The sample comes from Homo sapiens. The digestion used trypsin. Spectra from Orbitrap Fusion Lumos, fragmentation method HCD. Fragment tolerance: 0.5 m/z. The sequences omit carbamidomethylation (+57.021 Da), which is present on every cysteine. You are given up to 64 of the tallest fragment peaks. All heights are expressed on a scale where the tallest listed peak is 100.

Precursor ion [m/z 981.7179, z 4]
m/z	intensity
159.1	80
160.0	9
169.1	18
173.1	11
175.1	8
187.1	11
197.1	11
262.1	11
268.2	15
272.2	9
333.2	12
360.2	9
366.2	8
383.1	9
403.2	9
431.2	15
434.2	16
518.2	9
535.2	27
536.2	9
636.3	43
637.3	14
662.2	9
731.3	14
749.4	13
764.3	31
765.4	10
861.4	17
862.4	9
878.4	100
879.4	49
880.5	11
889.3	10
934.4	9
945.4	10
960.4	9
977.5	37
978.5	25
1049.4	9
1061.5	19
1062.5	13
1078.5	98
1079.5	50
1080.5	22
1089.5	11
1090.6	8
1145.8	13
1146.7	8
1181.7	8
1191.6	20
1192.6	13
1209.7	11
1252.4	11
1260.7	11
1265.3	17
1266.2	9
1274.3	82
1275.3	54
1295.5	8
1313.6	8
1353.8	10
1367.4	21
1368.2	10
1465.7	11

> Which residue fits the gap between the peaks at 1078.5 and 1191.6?
Observed 113.1, residue mass 113.1, matched to leucine or isoleucine (L/I).

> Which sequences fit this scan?
* APVYSGSSPVSGYFVDFREEDAGEWITVNQTTTASR	0.99

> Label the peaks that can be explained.
Imm-W at 159.1; b(2) at 169.1; y(1) at 175.1; y(2) at 262.1; b(3) at 268.2; y(3) at 333.2; a(4) at 403.2; b(4) at 431.2; y(4) at 434.2; b(5) at 518.2; y(5) at 535.2; y(5) iso1 at 536.2; y(6) at 636.3; y(6) iso1 at 637.3; b(7) at 662.2; b(8)-H2O at 731.3; b(8) at 749.4; y(7) at 764.3; y(7) iso1 at 765.4; y(8)-NH3 at 861.4; y(8)-NH3 iso1 at 862.4; y(8) at 878.4; y(8) iso1 at 879.4; b(10) at 945.4; y(9)-NH3 at 960.4; y(9) at 977.5; y(9) iso1 at 978.5; y(10)-NH3 or a(12) at 1061.5; y(10) at 1078.5; y(10) iso1 at 1079.5; b(12) at 1089.5; b(12) iso1 at 1090.6; b(21)(2+) at 1145.8; y(11) at 1191.6; y(11) iso1 at 1192.6; b(23)(2+) at 1209.7; b(24)(2+) at 1274.3; b(25)(2+) at 1367.4

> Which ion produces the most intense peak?
Peak m/z 878.4 -> y(8): the last 8 residues (NQTTTASR), charge 1+.